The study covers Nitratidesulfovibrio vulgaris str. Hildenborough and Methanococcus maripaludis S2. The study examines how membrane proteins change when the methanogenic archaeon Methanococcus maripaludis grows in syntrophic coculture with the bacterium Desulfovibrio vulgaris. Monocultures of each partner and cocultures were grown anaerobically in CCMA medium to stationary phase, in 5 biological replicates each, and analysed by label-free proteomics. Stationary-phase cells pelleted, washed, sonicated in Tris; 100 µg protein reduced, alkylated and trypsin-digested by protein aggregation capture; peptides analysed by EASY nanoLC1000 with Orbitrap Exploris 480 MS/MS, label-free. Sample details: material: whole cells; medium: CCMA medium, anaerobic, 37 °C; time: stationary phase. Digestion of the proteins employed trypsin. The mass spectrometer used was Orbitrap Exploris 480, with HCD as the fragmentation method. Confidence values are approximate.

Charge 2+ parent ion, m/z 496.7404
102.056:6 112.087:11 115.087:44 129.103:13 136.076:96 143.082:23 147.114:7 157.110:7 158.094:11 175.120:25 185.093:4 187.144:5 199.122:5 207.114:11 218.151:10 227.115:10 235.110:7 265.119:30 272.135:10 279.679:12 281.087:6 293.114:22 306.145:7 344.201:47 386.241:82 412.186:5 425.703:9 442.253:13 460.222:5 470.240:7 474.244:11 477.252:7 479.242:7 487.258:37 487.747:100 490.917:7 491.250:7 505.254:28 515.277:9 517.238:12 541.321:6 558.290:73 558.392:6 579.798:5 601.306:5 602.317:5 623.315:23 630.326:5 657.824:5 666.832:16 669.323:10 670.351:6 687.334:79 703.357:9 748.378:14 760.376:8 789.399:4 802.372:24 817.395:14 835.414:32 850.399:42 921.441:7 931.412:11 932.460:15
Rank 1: AAYEGDPAAK
How sure: 99%
PTMs: none
Precursor error: +5.2 ppm
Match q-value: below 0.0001
Species: Nitratidesulfovibrio vulgaris
Order not fixed by the main ion series: G5-D6, P7-A8
Peak identities:
147.114	y1
218.151	y2
386.241	y4
558.290	y6
687.334	y7
850.399	y8
425.703	y8 2+
921.441	y9
143.082	b2
306.145	b3
129.103	y1-H2O
669.323	y7-H2O
115.087	a2
207.114	internal AY-CO
235.110	internal AY
265.119	internal YE-CO
293.114	internal YE
102.056	immonium E
136.076	immonium Y
Apparently also in the isolation window: RSFNPTGGR/2 at m/z 496.26, with y1 175.120, b4 505.254, y6 601.306, b6 703.357, y7 748.378, b7 760.376, b8 817.395, y8 835.414